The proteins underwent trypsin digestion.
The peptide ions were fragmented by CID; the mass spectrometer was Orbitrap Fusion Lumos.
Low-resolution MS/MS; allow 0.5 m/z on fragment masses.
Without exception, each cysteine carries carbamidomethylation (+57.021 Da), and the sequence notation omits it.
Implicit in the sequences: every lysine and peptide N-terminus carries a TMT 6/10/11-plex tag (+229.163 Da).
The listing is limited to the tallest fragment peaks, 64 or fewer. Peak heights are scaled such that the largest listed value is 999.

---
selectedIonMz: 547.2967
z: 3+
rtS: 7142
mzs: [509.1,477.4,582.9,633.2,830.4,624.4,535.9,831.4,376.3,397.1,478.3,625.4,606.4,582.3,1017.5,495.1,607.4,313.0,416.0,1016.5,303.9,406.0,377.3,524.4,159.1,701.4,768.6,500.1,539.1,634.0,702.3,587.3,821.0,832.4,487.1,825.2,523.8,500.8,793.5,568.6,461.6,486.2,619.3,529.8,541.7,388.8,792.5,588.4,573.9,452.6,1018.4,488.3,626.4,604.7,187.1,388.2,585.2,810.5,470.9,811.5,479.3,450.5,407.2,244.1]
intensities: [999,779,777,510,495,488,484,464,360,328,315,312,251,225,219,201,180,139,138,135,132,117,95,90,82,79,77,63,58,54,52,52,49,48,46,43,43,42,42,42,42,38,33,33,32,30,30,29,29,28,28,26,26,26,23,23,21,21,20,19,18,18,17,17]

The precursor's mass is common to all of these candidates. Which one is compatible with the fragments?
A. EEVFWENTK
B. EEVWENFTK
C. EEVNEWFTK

Answer C: EEVNEWFTK. Matches (b and y ions) = 4 for A, 7 for B and 11 for C.

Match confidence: 0.99
Peak annotations: {"376.3": "y1", "477.4": "y2", "624.4": "y3", "313.0": "y3++", "810.5": "y4", "406.0": "y4++", "587.3": "b3", "701.4": "b4", "830.4": "b5", "416.0": "b5++", "1016.5": "b6", "509.1": "b6++", "582.3": "b7++", "633.2": "b8++", "606.4": "y3-H2O", "792.5": "y4-H2O", "793.5": "y4-NH3", "159.1": "imm(W)", "377.3": "y1 13C", "478.3": "y2 13C"}